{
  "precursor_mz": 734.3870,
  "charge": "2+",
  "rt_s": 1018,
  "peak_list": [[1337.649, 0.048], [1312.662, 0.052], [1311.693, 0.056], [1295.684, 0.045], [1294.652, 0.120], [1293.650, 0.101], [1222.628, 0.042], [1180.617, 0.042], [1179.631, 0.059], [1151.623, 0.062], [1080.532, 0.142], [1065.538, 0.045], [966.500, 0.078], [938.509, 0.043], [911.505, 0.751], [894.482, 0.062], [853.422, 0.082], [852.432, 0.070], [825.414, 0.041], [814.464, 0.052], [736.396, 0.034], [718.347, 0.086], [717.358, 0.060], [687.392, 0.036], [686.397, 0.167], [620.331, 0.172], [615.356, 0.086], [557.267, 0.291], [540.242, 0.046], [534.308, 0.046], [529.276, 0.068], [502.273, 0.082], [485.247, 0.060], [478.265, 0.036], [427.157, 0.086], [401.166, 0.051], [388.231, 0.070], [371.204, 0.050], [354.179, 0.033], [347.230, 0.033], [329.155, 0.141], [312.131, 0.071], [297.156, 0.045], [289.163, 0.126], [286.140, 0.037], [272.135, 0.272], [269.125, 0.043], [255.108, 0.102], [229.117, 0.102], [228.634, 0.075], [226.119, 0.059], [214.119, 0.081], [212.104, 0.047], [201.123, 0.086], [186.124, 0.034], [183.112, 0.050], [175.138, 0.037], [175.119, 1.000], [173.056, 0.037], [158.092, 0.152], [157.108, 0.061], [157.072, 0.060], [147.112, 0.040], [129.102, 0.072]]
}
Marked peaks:
y1 +R: 175.119
y2 +N: 289.163
y3 +V: 388.231
y4 +N: 502.273
y5 +L: 615.356
y6 +A: 686.397
y8 +PQ: 911.505
y9++ +R: 534.308
y11++ +GD: 620.331
b2 +LD: 229.117
b3 +G: 286.140
b4 +D: 401.166
b5 +R: 557.267
b8 +PQA: 853.422
b9 +L: 966.500
b10 +N: 1080.532
b12 +VN: 1293.650
y1-H2O: 157.108
y1-NH3: 158.092
y2-NH3: 272.135
y3-NH3: 371.204
y4-NH3: 485.247
y8-NH3: 894.482
y11-NH3: 1222.628
y12-NH3: 1337.649
b5-NH3: 540.242
a2: 201.123
a5: 529.276
a9: 938.509
int(DG): 173.056
int(NV-CO): 186.124
int(NV): 214.119
int(PQ): 226.119
int(PQA): 297.156
int(GDR): 329.155
b12 isotope: 1294.652
Likeliest peptide: LDGDRPQALNVNR (confident, 99%)
Mods: none
Formula: C60H102N22O21
Matched intensity: 76%
Cleavages seen: 10 of 12
Order not shown by the fragments: L1-D2, P6-Q7

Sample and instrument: Digestion protease: trypsin. Instrument: Q Exactive HF, HCD.